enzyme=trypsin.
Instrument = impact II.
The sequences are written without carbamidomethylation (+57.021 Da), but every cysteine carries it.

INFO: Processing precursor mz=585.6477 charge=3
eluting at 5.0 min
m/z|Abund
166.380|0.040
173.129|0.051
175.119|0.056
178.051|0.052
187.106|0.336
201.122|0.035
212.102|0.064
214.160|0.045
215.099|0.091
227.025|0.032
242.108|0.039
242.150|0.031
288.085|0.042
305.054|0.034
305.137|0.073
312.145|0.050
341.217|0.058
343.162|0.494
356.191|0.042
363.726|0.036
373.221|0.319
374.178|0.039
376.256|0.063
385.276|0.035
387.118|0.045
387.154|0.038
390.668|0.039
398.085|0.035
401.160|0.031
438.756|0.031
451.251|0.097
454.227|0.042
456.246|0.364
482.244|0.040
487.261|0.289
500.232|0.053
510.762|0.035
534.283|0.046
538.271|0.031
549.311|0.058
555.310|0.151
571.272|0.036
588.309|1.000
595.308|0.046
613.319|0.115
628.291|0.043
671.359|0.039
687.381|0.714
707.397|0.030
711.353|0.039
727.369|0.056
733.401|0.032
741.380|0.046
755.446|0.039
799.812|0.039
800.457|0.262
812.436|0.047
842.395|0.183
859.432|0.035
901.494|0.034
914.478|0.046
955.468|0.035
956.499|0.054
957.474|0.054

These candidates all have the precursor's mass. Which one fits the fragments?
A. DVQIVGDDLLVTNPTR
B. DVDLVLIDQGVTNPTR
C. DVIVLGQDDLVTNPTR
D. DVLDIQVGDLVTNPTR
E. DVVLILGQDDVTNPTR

A; DVQIVGDDLLVTNPTR.

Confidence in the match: 99%
Annotation:
* 173.129 = internal VT-CO
* 175.119 = y1
* 187.106 = a2
* 201.122 = internal VT
* 212.102 = internal NP
* 215.099 = b2
* 242.150 = internal QI
* 288.085 = internal GDD
* 341.217 = internal VQI
* 343.162 = b3
* 356.191 = y3-NH3
* 373.221 = y3
* 387.154 = internal VGDD
* 456.246 = b4
* 487.261 = y4
* 555.310 = b5
* 571.272 = y5-NH3
* 588.309 = y5
* 595.308 = b6-NH3
* 687.381 = y6
* 727.369 = b7
* 800.457 = y7
* 842.395 = b8
* 955.468 = b9